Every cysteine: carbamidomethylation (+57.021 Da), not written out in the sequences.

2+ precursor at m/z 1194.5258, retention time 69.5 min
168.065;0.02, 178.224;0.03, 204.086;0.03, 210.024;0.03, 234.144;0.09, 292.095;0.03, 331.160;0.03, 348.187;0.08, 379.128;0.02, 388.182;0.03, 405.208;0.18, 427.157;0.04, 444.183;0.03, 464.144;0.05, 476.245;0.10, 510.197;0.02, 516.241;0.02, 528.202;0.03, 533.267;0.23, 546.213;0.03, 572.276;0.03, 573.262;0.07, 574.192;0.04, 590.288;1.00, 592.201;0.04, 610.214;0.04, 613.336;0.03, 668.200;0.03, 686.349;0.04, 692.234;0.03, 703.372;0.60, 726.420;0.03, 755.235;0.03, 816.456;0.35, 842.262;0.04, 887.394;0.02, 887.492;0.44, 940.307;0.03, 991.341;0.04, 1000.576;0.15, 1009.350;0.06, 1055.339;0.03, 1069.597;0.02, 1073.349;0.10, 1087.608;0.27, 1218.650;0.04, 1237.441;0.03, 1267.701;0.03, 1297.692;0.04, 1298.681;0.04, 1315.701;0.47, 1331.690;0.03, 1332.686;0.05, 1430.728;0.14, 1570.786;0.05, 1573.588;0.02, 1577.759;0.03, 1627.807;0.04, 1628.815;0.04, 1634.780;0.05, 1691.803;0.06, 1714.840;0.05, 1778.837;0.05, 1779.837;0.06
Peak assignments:
234.144	y2 +SK
348.187	y3 +N
405.208	y4 +G
476.245	y5 +A
533.267	y6 +G
590.288	y7 +G
703.372	y8 +L
816.456	y9 +L
887.492	y10 +A
1000.576	y11 +L
1087.608	y12 +S
1218.650	y13 +M
1315.701	y14 +P
1430.728	y15 +D
1577.759	y16 +M[Oxidation]
1634.780	y17 +G
1691.803	y18 +G
1778.837	y19 +S
610.214	b7
1073.349	b12
331.160	y3-17
388.182	y4-17
516.241	y6-17
572.276	y7-18
573.262	y7-17
686.349	y8-17
1069.597	y12-18
1297.692	y14-18
1298.681	y14-17
1570.786	y17-64
1627.807	y18-64
1714.840	y19-64
592.201	b7-18
940.307	b11-18
1009.350	b12-64
1055.339	b12-18
1237.441	b14-64
613.336	internal-PMSLAL
1628.815	y18-64 isotope
1779.837	y19 isotope
Sequence: GSASSGM[Dioxidation]SGGM[Oxidation]DPMSLALLGGAGNSK, probable, 85%
PTMs: dioxidation on M7 and oxidation on M11 | Precursor mass error: -1.4 ppm | Bonds covered: 18 of 25 | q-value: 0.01 | Measured neutral mass: 2387.037 Da | Order not shown by the fragments: G1-M7, S25-K26

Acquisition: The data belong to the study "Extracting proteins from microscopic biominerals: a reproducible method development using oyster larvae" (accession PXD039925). Species sampled: Magallana hongkongensis. The sample: material: larval shell; time: larva. The protein sample was treated with trypsin for digestion. Instrument: Orbitrap Fusion Lumos, HCD.